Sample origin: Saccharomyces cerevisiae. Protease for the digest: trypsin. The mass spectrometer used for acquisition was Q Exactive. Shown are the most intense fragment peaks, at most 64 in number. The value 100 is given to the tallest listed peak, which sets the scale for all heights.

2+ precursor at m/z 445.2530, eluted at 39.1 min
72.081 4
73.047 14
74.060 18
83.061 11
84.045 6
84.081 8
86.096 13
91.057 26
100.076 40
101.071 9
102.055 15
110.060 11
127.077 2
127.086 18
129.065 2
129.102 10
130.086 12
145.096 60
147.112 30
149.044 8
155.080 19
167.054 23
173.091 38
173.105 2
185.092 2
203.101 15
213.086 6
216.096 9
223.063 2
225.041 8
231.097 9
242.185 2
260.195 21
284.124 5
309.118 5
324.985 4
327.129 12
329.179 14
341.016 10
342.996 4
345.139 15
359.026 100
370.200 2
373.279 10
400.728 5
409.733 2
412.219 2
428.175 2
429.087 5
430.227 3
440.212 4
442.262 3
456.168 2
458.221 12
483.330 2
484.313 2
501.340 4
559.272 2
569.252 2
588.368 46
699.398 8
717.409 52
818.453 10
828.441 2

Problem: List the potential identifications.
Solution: ATESQIIK
ID confidence: confident, 99%

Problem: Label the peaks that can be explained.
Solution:
74.060,imm T
84.045,imm E-H2O
84.081,imm K-NH3
86.096,imm L/I
101.071,imm Q
102.055,imm E
129.102,y1-H2O
130.086,y1-NH3
145.096,a2
147.112,y1
155.080,b2-H2O
173.091,b2
203.101,internal-TE-CO
213.086,internal-TE-H2O
216.096,internal-SQ
231.097,internal-TE
242.185,y2-H2O
260.195,y2
284.124,b3-H2O
327.129,internal-ESQ-H2O
329.179,internal-SQI
345.139,internal-ESQ
373.279,y3
400.728,y7-H2O^2
409.733,y7^2
442.262,internal-SQII
458.221,internal-ESQI
484.313,y4-NH3
501.340,y4
588.368,y5
699.398,y6-H2O
717.409,y6
818.453,y7

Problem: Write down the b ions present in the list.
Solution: b2.

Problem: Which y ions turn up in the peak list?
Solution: y1, y2, y3, y4, y5, y6 and y7.

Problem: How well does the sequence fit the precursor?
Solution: Computed m/z 445.2531, giving -0.2 ppm error.